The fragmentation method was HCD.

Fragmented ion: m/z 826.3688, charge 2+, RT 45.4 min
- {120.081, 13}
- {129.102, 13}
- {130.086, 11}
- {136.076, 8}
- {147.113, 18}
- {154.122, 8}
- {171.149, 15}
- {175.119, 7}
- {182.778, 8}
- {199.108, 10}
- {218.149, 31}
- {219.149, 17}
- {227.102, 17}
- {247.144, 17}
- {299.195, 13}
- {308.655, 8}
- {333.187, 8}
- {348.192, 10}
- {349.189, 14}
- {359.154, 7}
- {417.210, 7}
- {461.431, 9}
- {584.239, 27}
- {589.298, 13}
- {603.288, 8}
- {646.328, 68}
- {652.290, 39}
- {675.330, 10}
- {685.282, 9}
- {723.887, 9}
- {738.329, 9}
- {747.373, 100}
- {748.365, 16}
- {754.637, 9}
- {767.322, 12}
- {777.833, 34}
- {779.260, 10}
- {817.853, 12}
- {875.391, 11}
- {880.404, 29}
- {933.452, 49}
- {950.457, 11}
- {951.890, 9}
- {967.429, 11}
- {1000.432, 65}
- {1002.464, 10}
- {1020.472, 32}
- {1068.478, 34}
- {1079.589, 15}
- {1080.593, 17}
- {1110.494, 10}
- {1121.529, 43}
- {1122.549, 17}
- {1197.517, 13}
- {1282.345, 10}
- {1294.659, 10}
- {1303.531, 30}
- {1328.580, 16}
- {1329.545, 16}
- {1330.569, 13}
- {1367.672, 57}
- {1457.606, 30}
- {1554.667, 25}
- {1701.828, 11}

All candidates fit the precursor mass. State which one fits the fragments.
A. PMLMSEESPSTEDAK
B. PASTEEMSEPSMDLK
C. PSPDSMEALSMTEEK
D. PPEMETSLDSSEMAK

D, peptide PPEMETSLDSSEMAK.

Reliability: probable
Explained peaks:
129.10,y1-18
130.09,y1-17
147.11,y1
218.15,y2
349.19,y3
584.24,b5
652.29,y6
685.28,b6
767.32,y7
777.83,y14^2
817.85,precursor-17^2
880.40,y8
967.43,y9
1000.43,b9
1068.48,y10
1197.52,y11
1303.53,b12
1328.58,y12
1457.61,y13
1554.67,y14